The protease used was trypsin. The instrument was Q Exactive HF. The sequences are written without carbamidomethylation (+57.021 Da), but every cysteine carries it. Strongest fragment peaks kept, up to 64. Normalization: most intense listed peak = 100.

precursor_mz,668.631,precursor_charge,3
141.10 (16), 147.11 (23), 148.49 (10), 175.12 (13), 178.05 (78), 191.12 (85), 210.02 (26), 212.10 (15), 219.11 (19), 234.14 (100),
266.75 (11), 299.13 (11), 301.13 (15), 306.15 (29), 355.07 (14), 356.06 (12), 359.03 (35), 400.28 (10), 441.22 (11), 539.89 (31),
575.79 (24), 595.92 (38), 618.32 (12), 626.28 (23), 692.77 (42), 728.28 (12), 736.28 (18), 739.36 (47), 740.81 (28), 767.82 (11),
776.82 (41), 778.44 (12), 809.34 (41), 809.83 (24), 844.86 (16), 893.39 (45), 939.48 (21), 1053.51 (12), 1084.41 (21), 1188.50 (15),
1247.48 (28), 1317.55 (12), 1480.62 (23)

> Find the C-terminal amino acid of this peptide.
Lysine, written K.

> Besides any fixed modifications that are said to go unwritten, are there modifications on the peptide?
No, none.

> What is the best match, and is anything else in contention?
AFPAHYEFEDRYEDSK, confident

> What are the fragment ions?
* 147.11 = y1
* 191.12 = a2
* 219.11 = b2
* 234.14 = y2
* 306.15 = int. PAH
* 595.92 = y14³⁺
* 740.81 = y11²⁺
* 809.34 = y12²⁺
* 844.86 = y13²⁺
* 893.39 = y14²⁺
* 1188.50 = y9
* 1317.55 = y10
* 1480.62 = y11